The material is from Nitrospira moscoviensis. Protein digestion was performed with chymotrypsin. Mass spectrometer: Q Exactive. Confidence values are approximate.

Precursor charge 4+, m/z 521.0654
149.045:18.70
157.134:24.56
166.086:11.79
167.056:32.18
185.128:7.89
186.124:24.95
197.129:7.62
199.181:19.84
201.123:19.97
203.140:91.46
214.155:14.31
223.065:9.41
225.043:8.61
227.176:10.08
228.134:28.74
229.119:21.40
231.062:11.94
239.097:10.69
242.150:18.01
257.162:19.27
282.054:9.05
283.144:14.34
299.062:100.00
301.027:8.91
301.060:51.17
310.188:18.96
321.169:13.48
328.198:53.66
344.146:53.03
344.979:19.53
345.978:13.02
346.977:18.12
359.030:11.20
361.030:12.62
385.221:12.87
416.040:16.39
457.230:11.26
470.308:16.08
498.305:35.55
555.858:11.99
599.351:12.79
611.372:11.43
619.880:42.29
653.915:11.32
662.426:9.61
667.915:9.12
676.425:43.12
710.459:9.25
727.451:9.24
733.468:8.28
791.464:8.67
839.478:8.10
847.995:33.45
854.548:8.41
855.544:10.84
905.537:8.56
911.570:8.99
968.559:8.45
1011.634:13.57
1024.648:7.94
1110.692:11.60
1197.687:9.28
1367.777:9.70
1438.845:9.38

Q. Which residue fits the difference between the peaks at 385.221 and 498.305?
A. gap=113.084; residue=leucine or isoleucine (L/I); residue mass=113.084

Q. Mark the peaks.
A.
| m/z | ion |
|---|---|
| 203.140 | y2 +AL |
| 257.162 | b3 +AGK |
| 328.198 | b4 +A |
| 385.221 | b5 +G |
| 498.305 | b6 +I |
| 599.351 | b7 +T |
| 727.451 | b8 +K |
| 855.544 | b9 +K |
| 1011.634 | b11 +GV |
| 1110.692 | b12 +V |
| 555.858 | b12(2+) |
| 619.880 | b13(2+) +Q |
| 676.425 | b14(2+) +I |
| 847.995 | b17(2+) +LDD |
| 185.128 | y2-H2O |
| 310.188 | b4-H2O |
| 611.372 | b13-NH3(2+) |
| 667.915 | b14-NH3(2+) |
| 839.478 | b17-NH3(2+) |
| 470.308 | a6 |
| 242.150 | AGI internal |
| 344.146 | LDD internal |
| 457.230 | ILDD internal |

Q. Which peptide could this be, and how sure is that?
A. AGKAGITKKGVVQILDDLAAL (secure, 99%)

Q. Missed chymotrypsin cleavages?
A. 2, on the C-terminal side of L15 and L18.

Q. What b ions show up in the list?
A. b3, b4, b5, b6, b7, b8, b9, b11, b12, b13, b14 and b17.